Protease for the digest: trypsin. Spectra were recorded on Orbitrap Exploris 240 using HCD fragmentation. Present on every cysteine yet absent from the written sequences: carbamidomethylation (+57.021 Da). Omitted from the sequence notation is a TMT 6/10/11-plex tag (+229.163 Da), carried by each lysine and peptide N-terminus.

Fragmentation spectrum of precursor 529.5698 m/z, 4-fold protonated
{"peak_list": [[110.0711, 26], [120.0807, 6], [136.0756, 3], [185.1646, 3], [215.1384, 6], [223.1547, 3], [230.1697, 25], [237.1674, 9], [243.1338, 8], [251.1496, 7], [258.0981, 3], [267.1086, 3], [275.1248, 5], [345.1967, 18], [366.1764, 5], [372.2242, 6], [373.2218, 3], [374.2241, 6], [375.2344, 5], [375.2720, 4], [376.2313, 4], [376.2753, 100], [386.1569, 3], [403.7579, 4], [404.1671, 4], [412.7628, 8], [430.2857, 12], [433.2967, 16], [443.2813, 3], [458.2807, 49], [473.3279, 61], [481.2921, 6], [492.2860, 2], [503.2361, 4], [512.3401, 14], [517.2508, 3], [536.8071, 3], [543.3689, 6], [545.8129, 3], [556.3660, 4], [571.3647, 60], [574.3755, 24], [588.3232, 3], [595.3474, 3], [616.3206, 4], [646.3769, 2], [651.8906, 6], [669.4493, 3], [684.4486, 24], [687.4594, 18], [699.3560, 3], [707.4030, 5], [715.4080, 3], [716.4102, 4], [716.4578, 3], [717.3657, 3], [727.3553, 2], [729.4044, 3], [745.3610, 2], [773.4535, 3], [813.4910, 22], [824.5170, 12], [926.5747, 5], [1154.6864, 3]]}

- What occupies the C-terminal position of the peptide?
  K, lysine.

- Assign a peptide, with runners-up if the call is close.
  DILLELVEHHLTPK (99%)

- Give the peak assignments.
  376.2753 [y1]; 473.3279 [y2]; 237.1674 [y2^2]; 574.3755 [y3]; 687.4594 [y4]; 824.5170 [y5]; 412.7628 [y5^2]; 481.2921 [y6^2]; 545.8129 [y7^2]; 595.3474 [y8^2]; 651.8906 [y9^2]; 716.4102 [y10^2]; 345.1967 [b1]; 458.2807 [b2]; 571.3647 [b3]; 684.4486 [b4]; 813.4910 [b5]; 926.5747 [b6]; 1154.6864 [b8]; 646.3769 [b9^2]; 556.3660 [y3-H2O]; 669.4493 [y4-H2O]; 403.7579 [y5-H2O^2]; 536.8071 [y7-H2O^2]; 707.4030 [y10-H2O^2]; 430.2857 [a2]; 543.3689 [a3]; 215.1384 [LT internal]; 223.1547 [HL-CO internal]; 243.1338 [LE internal]; 251.1496 [HL internal]; 267.1086 [EH internal]; 275.1248 [HH internal]; 366.1764 [VEH internal]; 386.1569 [EHH-H2O internal]; 404.1671 [EHH internal]; 503.2361 [VEHH internal]; 517.2508 [EHHL internal]; 110.0711 [imm H]; 230.1697 [intact tag]

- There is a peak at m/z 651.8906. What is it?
  The signal at m/z 651.8906 corresponds to y9^2, namely the last 9 residues (LVEHHLTPK), charge 2+.

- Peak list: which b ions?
  b1, b2, b3, b4, b5, b6, b8 and b9.